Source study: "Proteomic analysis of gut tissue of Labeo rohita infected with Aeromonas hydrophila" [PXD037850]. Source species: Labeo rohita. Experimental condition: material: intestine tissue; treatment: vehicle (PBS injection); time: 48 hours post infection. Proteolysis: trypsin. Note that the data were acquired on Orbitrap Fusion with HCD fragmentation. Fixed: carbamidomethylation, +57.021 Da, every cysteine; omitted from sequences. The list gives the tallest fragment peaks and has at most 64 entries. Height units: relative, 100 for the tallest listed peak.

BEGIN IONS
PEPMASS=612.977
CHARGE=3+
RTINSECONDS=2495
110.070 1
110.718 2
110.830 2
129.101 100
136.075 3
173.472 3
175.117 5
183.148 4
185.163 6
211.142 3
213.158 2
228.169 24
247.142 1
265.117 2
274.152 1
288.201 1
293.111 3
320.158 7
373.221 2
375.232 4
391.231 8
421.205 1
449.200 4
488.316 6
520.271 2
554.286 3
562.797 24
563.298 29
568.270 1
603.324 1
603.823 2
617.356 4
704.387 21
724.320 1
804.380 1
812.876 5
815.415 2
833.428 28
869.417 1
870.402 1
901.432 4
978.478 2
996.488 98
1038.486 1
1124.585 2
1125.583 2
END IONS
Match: VLGSEEALHPVHYEEK, probability 90%
Modifications: none
Formula: C82H125N21O27
Monoisotopic mass: 1835.9054 Da
Matched intensity: 29%
Cleavages seen: 5 of 15
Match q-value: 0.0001
Protein match: Amine oxidase (ROHU_018650, A0A498N7T6)
Position in protein: 372-387
Species: Labeo rohita
Fragment matches: 804.380: y6+ | 901.432: y7+ | 1038.486: y8+ | 812.876: y14++ | 869.417: y15++ | 213.158: b2+ | 129.101: y1-H2O+ | 185.163: a2+ | 110.070: immonium H | 136.075: immonium Y
Probably mixed in: VKYESELSIR, 2+, precursor 612.34. Ions: 175.117: y1+ | 228.169: b2+ | 288.201: y2+ | 375.232: y3+ | 391.231: b3+ | 488.316: y4+ | 520.271: b4+ | 617.356: y5+ | 704.387: y6+ | 833.428: y7+ | 996.488: y8+ | 1124.585: y9+